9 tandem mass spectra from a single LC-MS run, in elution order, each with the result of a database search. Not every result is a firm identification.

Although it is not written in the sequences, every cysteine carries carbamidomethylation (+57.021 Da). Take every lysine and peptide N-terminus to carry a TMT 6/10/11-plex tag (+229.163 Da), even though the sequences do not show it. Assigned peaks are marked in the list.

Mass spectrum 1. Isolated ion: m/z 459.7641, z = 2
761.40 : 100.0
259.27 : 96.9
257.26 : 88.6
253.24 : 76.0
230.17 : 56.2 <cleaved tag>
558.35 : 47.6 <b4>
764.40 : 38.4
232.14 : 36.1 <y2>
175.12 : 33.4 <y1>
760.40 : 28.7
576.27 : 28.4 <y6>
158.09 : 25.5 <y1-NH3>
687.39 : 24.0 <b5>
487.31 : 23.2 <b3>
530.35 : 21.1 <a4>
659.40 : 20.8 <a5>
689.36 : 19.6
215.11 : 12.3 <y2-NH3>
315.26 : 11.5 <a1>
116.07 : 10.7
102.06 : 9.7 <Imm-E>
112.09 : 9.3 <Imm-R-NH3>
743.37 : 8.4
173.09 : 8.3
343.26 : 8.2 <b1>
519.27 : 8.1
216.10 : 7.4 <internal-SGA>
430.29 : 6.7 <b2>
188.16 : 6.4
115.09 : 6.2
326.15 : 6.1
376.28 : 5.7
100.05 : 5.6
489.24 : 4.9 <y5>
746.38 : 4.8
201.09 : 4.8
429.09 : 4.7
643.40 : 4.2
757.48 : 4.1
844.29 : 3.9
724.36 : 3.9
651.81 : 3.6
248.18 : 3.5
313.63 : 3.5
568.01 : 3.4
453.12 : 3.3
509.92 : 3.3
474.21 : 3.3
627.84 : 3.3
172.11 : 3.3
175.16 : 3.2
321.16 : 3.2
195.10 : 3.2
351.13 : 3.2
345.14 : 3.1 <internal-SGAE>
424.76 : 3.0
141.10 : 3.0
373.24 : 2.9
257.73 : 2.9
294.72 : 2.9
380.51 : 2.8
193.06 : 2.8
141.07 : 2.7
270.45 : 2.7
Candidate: LSGAEGR
Assignment confidence: more likely than not

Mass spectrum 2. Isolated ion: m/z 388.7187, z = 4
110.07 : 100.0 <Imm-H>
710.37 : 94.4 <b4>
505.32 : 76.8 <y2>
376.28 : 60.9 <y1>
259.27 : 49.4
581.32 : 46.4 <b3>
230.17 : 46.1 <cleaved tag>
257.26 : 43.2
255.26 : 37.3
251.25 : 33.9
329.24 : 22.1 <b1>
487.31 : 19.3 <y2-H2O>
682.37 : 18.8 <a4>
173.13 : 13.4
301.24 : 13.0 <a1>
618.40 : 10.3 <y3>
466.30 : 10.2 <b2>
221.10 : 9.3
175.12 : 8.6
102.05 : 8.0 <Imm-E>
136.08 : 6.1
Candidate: VHDEHSIEK
Assignment confidence: almost certain
Mods: only the fixed ones
Mass error: -0.1 ppm
Explained intensity: 72%
Protein match: threonine--tRNA ligase (MGAL_10B042601, A0A8B6C556)
Species: Mytilus galloprovincialis
Order not fixed by the main ion series: H5-S6

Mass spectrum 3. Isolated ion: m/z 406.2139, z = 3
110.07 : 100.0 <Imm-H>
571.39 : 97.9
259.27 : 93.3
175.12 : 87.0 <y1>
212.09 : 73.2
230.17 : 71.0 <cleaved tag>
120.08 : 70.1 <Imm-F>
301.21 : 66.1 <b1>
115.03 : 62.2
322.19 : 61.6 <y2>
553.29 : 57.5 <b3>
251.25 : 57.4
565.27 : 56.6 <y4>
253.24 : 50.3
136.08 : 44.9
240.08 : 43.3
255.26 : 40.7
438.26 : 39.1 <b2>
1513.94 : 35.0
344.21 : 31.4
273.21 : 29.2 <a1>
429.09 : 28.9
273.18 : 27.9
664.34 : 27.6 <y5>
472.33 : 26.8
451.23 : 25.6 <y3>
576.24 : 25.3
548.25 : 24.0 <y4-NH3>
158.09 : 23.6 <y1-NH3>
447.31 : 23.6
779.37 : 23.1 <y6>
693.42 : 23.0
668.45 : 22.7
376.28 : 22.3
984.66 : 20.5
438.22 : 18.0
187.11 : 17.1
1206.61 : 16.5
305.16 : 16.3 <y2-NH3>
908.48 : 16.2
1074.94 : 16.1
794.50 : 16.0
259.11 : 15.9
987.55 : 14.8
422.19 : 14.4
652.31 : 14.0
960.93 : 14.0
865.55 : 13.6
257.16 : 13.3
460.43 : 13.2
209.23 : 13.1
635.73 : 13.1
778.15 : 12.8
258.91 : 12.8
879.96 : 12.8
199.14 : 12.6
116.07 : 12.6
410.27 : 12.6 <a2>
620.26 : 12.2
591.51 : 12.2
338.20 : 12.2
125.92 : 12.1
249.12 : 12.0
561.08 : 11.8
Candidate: AHDVNEFR
Assignment confidence: almost certain
Mods: only the fixed ones
Mass error: -0.0 ppm
Explained intensity: 39%
Protein match: Dynein heavy chain, axonemal (MGAL_10B002493, A0A8B6FN07)
Species: Mytilus galloprovincialis
Order not fixed by the main ion series: none

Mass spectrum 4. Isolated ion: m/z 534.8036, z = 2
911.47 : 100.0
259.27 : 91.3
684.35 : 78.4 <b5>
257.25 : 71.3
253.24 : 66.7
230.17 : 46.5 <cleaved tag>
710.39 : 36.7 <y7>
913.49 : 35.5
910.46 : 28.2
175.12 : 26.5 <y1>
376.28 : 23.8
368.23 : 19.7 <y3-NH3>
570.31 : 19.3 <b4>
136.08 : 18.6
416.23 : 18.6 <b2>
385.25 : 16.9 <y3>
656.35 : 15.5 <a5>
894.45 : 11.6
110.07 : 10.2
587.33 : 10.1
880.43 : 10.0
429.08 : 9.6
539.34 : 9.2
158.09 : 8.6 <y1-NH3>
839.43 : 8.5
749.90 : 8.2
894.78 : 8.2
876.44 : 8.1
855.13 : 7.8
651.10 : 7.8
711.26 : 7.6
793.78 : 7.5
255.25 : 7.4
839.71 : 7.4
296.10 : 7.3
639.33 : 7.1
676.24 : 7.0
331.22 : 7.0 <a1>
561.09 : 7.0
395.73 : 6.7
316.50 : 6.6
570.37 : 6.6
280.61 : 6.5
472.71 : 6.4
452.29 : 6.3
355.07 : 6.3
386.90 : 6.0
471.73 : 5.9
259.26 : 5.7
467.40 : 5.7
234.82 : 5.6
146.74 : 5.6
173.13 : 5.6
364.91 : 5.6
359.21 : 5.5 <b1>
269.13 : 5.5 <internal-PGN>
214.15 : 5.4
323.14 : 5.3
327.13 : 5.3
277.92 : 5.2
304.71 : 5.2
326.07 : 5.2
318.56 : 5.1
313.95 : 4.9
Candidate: EGPGNPIR
Assignment confidence: about even

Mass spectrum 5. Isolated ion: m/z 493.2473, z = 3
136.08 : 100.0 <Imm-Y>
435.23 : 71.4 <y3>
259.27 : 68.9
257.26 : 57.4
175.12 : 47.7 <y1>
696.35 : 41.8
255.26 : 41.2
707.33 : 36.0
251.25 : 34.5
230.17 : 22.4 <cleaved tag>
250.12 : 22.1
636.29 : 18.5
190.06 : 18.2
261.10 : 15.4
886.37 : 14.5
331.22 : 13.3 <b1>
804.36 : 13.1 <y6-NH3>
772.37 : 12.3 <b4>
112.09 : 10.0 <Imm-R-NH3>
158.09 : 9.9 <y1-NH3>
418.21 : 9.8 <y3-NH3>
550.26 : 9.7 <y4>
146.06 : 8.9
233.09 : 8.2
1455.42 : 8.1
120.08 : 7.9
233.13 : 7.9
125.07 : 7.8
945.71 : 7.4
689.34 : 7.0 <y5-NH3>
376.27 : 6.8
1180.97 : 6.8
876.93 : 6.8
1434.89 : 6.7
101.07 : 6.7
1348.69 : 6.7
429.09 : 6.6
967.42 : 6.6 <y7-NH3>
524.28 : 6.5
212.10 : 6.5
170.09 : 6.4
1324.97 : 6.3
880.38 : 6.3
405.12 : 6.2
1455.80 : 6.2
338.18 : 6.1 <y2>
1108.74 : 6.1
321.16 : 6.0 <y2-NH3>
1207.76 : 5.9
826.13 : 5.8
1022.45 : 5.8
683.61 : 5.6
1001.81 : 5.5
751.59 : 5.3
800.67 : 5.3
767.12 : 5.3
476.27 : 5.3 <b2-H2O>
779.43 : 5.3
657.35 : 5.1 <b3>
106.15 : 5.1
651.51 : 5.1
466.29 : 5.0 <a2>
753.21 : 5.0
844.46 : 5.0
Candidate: TYYDRDPYR
Assignment confidence: almost certain
Mods: only the fixed ones
Mass error: +0.0 ppm
Explained intensity: 38%
Protein match: protein-glutamine gamma-glutamyltransferase (MGAL_10B067886, A0A8B6FD26)
Species: Mytilus galloprovincialis
Order not fixed by the main ion series: none

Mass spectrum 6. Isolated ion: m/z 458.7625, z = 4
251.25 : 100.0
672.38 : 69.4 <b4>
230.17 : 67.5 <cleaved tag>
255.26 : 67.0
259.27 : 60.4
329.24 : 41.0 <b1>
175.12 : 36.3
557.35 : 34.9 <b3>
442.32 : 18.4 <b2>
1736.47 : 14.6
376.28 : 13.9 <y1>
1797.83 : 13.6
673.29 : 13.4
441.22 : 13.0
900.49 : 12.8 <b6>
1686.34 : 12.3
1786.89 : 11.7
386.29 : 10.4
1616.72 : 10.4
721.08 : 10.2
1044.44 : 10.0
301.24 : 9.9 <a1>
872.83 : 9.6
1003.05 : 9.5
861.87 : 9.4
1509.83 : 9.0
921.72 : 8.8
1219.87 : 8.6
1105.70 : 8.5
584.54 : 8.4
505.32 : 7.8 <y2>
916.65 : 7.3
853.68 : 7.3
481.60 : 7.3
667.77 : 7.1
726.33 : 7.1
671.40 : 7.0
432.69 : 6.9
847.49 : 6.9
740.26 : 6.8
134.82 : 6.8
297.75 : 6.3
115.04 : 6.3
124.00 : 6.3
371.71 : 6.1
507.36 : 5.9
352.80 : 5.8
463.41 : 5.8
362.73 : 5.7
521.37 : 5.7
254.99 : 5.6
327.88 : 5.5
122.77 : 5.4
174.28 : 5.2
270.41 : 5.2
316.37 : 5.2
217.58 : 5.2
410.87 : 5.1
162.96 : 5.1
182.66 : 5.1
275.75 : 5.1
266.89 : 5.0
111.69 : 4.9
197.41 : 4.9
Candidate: VIDDIDDRREK
Assignment confidence: highly likely
Mods: only the fixed ones
Mass error: +0.2 ppm
Explained intensity: 30%
Order not fixed by the main ion series: I5-D6, D7-R9

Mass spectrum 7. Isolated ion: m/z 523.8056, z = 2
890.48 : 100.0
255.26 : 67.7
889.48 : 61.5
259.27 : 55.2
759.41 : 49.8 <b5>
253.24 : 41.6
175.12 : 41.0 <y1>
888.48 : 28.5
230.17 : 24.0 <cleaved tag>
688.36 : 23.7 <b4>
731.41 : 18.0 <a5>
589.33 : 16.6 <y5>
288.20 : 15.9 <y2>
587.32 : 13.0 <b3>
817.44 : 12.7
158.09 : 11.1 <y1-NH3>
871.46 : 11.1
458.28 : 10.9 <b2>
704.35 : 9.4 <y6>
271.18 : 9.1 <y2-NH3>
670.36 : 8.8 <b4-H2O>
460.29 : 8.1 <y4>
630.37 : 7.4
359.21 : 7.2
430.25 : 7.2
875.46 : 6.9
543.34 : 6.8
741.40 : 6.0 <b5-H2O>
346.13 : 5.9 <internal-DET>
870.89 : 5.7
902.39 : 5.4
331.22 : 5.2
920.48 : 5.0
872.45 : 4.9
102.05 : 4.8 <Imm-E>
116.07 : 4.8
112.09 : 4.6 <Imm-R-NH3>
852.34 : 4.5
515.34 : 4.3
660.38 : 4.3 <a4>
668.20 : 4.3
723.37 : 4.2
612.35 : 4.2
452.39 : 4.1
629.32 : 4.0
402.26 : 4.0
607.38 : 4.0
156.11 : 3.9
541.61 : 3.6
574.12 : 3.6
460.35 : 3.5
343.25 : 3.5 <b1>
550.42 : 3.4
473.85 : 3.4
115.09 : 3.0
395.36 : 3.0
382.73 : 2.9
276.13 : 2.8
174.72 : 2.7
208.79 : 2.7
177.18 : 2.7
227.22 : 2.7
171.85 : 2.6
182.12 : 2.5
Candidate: IDETALR
Assignment confidence: highly likely
Mods: only the fixed ones
Mass error: -0.4 ppm
Explained intensity: 35%
Protein match: Centriolar satellite-associated tubulin polyglutamylase complex regulator 1 (MGAL_10B067417, A0A8B6D1K1)
Species: Mytilus galloprovincialis
Order not fixed by the main ion series: none

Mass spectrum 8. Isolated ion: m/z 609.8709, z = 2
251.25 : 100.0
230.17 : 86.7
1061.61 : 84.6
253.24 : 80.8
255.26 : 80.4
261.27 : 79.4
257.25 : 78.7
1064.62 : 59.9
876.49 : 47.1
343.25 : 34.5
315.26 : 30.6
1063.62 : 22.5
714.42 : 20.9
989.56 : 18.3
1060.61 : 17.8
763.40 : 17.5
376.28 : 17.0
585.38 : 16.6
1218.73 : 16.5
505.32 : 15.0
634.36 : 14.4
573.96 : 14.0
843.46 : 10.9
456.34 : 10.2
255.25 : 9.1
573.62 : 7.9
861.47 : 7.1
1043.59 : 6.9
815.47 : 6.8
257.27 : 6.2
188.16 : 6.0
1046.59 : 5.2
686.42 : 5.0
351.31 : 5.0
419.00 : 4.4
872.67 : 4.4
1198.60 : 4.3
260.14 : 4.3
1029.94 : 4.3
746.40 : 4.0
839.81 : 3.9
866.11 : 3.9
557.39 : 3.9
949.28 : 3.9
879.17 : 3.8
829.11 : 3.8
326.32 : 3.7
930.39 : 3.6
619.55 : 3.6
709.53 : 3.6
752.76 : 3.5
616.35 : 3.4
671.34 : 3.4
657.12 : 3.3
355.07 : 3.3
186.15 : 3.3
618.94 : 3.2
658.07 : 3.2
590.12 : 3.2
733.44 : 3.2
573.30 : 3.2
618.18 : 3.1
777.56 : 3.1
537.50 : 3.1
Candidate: not identified

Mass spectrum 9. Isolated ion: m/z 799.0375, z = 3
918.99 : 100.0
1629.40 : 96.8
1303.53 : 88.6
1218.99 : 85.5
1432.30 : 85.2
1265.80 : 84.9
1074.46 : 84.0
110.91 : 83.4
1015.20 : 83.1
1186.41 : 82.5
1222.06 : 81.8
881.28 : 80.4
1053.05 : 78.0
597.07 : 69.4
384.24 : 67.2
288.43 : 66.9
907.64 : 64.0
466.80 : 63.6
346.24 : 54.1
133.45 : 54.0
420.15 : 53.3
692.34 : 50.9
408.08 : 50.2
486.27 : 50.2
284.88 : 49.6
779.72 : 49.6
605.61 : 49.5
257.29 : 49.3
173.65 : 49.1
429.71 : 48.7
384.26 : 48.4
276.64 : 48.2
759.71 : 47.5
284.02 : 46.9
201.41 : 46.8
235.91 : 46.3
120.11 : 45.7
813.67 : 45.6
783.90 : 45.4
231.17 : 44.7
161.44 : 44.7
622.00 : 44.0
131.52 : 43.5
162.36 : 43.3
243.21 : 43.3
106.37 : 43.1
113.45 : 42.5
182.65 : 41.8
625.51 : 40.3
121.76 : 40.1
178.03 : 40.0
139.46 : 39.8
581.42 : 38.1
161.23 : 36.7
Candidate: unidentified

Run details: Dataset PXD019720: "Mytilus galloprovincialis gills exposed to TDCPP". Sample organism: Mytilus galloprovincialis. Experimental condition: run type: fraction series; material: gills; mixed conditions: control, solvent control (acetone) and TDCPP 10 µg/L at 7 and 28 days; extract: high pH reversed-phase peptide fraction; fraction: fraction 2. The digestion used trypsin. Mass spectrometer: LTQ Orbitrap Elite.